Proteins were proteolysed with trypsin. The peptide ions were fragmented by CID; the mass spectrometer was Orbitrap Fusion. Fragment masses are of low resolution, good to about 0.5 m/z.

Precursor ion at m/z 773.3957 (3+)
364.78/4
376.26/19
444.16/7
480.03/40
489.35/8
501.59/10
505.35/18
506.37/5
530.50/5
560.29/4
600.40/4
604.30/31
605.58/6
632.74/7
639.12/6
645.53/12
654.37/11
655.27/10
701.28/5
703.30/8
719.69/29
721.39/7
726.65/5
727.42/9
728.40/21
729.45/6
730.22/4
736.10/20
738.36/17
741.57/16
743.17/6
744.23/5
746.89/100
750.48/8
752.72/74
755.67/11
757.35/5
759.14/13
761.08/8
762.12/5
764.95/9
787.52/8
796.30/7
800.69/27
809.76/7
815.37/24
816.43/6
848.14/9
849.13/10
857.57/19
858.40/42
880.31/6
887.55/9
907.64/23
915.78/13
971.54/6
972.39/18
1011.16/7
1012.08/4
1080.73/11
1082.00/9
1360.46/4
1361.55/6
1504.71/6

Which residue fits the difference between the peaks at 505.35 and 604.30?
The two peaks differ by 98.95; this matches valine (V), residue mass 99.07.

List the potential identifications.
1) [TMT6plex]-RPMATGDTFTYEDVEK[TMT6plex] (prob. 99%)

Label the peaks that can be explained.
376.26 y1, 505.35 y2, 604.30 y3, 738.36 y10++, 480.03 b7++, 530.50 b8++, 654.37 b10++, 736.10 b11++, 800.69 b12++, 907.64 b14++, 972.39 b15++, 645.53 b10-H2O++, 849.13 b13-H2O++

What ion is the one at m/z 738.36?
What appears at m/z 738.36 is y10++, namely the last 10 residues (DTFTYEDVEK), charge 2+.